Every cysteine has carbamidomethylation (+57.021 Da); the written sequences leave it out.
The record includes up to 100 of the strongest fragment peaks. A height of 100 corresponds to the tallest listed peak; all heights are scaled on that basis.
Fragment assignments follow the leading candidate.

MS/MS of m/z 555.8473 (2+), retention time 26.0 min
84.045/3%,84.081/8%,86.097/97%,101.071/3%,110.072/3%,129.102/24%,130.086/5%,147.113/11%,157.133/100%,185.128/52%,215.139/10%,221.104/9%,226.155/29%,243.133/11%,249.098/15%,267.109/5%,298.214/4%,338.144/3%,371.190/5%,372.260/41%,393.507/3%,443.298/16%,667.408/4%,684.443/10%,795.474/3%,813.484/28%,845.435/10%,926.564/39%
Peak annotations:
147.113,y(1)
372.260,y(3)
443.298,y(4)
684.443,y(6)
813.484,y(7)
926.564,y(8)
185.128,b(2)
298.214,b(3)
129.102,y(1)-H2O
130.086,y(1)-NH3
667.408,y(6)-NH3
795.474,y(7)-H2O
157.133,a(2)
215.139,internal IE-CO
226.155,internal PK
243.133,internal IE
371.190,internal IEQ
84.045,Imm-E-H2O
84.081,Imm-K-NH3
86.097,Imm-L/I
101.071,Imm-Q
ID: AIIEQLAPKK 99%
Mods: none
Monoisotopic mass: 1109.6808 Da
Precursor mass error: -0.7 ppm
Share of listed intensity explained: 91%
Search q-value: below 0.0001
Precursor neutral mass: 1109.680 Da
Order not shown by the fragments: A1-I2, Q5-L6, P8-K9

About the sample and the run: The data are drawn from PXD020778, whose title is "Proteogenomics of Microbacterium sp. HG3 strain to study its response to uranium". Taxon: Microbacterium sp. Conditions of this sample: strain: HG3. Cleaved with trypsin. Instrument used: Q Exactive HF.